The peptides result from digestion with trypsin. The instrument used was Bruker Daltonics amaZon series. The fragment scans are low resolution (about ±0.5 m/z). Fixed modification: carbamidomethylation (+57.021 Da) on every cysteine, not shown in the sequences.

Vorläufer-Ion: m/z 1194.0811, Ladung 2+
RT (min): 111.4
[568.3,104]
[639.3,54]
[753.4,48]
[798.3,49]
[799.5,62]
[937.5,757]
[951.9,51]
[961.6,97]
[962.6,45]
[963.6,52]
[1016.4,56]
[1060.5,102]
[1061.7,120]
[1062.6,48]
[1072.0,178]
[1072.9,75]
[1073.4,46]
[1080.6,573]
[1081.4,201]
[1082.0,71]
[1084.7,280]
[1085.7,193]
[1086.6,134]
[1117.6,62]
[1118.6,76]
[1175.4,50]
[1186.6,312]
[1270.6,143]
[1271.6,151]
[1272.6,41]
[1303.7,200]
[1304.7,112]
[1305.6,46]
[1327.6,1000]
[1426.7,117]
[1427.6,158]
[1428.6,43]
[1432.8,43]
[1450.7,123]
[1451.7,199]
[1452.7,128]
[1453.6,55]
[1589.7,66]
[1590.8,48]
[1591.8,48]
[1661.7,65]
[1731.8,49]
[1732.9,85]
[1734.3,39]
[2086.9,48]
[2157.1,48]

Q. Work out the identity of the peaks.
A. 568.3 y6; 753.4 y8; 798.3 b8; 937.5 y10; 961.6 b9; 962.6 b9 iso1; 1060.5 b10; 1084.7 y11; 1085.7 y11 iso1; 1117.6 b11; 1270.6 y13; 1303.7 b13; 1304.7 b13 iso1; 1327.6 y14; 1426.7 y15; 1432.8 b14-H2O; 1450.7 b14; 1589.7 y16; 1590.8 y16 iso1

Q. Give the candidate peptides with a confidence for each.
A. IDQEAVAAYVGGEFPSNAGAHAGR 0.99

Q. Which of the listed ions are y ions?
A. y6, y8, y10, y11, y13, y14, y15 and y16.